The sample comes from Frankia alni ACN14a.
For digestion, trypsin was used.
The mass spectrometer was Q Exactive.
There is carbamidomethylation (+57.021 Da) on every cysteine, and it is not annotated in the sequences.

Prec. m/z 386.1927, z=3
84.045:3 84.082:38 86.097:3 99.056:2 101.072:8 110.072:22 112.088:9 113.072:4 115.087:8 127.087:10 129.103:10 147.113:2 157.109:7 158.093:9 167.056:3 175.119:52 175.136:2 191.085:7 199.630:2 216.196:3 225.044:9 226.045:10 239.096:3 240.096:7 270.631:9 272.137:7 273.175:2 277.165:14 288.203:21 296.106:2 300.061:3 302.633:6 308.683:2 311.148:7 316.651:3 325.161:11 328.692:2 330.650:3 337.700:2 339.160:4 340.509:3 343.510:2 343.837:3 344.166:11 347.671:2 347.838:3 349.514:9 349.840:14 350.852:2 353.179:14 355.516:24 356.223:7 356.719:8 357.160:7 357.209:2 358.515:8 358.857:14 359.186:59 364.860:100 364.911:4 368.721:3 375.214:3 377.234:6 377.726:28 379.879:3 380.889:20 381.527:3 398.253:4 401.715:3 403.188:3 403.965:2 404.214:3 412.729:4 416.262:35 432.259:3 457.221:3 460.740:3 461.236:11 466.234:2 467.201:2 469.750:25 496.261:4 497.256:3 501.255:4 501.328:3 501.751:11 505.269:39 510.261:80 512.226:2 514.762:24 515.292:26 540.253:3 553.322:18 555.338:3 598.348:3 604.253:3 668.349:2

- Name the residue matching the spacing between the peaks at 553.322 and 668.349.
  They sit 115.027 apart, and that matches aspartate (D) (residue mass 115.027).

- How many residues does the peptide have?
  9 residues long.

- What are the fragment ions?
  84.045: immonium Q-NH3; 86.097: immonium L/I; 101.072: immonium Q; 110.072: immonium H; 112.088: immonium R-NH3; 157.109: y1-H2O; 158.093: y1-NH3; 175.119: y1; 191.085: a2; 277.165: y4 2+; 288.203: y2; 302.633: b5 2+; 364.860: precursor-CH4SO 3+; 398.253: y3-H2O; 404.214: y6-NH3 2+; 412.729: y6 2+; 416.262: y3; 460.740: y7-H2O 2+; 461.236: y7-NH3 2+; 469.750: y7 2+; 496.261: y8-H2O 2+; 505.269: y8 2+; 540.253: b5-CH4SO; 553.322: y4; 604.253: b5; 668.349: y5

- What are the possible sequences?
  M[+15.9949]ANRDHQIR
Match probability: 99%

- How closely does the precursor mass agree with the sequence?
  Error -0.4 ppm vs. calculated m/z 386.1929.

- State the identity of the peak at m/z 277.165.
  m/z 277.165 represents y4 2+, namely the last 4 residues (HQIR), charge 2+.

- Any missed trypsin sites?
  1, C-terminal to R4.

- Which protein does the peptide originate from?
  Ribonuclease J (rnj, Q0RDU7), residues 321 to 329.